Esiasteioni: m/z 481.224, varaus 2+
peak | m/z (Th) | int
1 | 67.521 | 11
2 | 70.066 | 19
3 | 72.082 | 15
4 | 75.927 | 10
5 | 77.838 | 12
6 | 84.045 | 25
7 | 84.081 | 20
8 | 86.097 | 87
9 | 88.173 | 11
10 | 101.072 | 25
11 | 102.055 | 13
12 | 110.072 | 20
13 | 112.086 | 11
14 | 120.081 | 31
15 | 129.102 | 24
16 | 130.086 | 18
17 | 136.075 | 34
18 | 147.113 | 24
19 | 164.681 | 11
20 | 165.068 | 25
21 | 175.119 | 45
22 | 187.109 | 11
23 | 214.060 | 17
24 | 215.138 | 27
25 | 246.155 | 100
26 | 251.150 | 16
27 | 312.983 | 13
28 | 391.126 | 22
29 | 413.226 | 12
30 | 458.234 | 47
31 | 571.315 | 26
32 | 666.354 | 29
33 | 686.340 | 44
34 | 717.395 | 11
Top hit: M[+15.9949]QDIPDAR
Confidence: firm, 99%
Chemical formula: C38H64N12O15S
Backbone bonds with an ion: 5 of 7
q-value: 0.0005
Observed mass: 960.433 Da
Stretches of unproven order: M1-Q2, P5-D6
Peaks accounted for:
70.07 → Imm-P
84.05 → Imm-Q-NH3
86.10 → Imm-L/I
101.07 → Imm-Q
112.09 → Imm-R-NH3
175.12 → y1
246.16 → y2
391.13 → b3
458.23 → y4
571.32 → y5
686.34 → y6

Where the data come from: Sample origin: Aspergillus brasiliensis CBS 101740. The digesting enzyme was trypsin. Measured on Q Exactive HF.